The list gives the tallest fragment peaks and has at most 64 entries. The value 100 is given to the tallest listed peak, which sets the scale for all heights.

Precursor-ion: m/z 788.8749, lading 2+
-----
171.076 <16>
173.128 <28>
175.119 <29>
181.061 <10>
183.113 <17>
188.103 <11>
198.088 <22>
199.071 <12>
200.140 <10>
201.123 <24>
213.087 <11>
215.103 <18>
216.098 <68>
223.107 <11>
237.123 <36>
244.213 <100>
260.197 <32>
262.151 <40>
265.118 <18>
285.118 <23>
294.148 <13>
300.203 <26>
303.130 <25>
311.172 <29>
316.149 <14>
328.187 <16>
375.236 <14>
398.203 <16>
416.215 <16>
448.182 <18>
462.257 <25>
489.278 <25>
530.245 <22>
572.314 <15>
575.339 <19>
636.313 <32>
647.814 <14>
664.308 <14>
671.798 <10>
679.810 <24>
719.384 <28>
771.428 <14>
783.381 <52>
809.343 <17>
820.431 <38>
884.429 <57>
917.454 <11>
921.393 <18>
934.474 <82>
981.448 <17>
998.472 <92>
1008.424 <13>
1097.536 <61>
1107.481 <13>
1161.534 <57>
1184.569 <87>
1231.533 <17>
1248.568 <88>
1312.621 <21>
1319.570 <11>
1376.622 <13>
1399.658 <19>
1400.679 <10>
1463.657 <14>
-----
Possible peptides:
  ISQSYNTFM[Oxidation]NLSR (0.99)
Modified residues: oxidation on M9 | Monoisotopic mass: 1575.7351 Da | Mass error: +0.1 ppm | Intensity explained: 62% | Bonds covered: 12 of 12 | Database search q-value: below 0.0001 | Source protein: Uncharacterized protein (EHI_182570, C4LV38) | Organism: Entamoeba histolytica | Neutral mass: 1575.735 Da | Order not shown by the fragments: none
Fragment matches: 998.47 y8+, 1248.57 y10+, 1184.57 y10-CH4SO+, 934.47 y8-CH4SO+, 1097.54 y9-CH4SO+, 1161.53 y9+, 884.43 y7+, 783.38 y6+, 262.15 y2+, 820.43 y7-CH4SO+, 636.31 y5+, 175.12 y1+, 311.17 b3-H2O+, 719.38 y6-CH4SO+, 173.13 a2+, 303.13 internal SQS, 489.28 y4+, 201.12 b2+, 679.81 y11-H2O++, 285.12 internal SQS-H2O, 1312.62 y11-CH4SO+, 1399.66 y12-CH4SO+, 981.45 y8-NH3+, 183.11 b2-H2O+, 1231.53 y10-NH3+, 416.22 b4+, 398.20 b4-H2O+, 572.31 y5-CH4SO+, 1463.66 y12+, 375.24 y3+, 1376.62 y11+

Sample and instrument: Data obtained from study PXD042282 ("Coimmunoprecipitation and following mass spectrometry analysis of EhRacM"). Organism(s): Entamoeba histolytica HM-1:IMSS. Experimental condition: strain: HM-1:IMSS; material: trophozoites; genotype: empty vector (pEhEx-HA mock); treatment: DSP crosslinking; medium: BIS medium; extract: anti-HA co-immunoprecipitation eluate. Peptides were produced with trypsin as the protease. Mass spectrometer used: Orbitrap Fusion Lumos.